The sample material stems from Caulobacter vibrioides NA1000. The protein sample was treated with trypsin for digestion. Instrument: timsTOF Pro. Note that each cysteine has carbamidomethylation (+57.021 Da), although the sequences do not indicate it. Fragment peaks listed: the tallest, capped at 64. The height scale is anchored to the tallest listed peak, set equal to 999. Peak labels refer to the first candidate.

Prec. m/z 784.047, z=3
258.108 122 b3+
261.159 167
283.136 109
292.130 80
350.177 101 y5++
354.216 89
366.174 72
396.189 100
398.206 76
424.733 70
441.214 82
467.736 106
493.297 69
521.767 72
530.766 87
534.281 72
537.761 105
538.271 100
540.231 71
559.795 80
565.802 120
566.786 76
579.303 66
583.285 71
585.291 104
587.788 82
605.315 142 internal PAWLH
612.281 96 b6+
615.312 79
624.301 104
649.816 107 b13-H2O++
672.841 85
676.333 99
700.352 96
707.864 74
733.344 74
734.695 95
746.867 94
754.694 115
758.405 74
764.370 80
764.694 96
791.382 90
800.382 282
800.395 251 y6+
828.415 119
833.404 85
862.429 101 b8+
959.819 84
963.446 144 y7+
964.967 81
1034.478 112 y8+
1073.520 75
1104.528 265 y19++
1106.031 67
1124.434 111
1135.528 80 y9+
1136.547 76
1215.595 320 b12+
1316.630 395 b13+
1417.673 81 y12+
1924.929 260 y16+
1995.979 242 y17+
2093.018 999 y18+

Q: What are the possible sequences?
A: AADPAWLHAPGQTAYTFYVDR, probability 99%

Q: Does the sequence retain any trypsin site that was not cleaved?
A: No, none.

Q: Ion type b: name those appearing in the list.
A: b3, b6, b8, b12 and b13.

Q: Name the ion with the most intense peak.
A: m/z 2093.018 = y18+; the last 18 residues (PAWLHAPGQTAYTFYVDR), charge 1+.